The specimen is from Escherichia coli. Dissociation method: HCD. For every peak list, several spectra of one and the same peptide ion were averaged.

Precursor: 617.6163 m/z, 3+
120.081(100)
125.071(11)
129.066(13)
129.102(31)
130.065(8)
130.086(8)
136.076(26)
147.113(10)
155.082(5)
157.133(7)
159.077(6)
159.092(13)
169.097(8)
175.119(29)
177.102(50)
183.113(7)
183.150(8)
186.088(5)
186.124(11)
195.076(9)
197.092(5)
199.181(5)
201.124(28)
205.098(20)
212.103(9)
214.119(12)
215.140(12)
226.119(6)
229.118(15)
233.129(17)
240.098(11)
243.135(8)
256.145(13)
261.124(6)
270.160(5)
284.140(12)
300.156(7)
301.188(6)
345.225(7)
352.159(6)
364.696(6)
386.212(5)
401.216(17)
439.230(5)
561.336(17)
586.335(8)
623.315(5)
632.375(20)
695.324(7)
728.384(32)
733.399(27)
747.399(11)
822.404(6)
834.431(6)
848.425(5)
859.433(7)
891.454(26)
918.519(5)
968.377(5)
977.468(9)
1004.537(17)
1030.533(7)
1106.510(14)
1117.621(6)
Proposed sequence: GFEQPWEEDFGKPER
Confidence: 99%
Modified residues: none
Elemental formula: C84H115N21O27
Matched intensity: 35%
Organism: Escherichia coli
Peak assignments:
F immonium	120.081
a2	177.102
y1	175.119
y6	733.399
b2	205.098
y3	401.216
y9	1106.510
W immonium	159.092
y8	977.468
y5	586.335
y11++	695.324
y7	848.425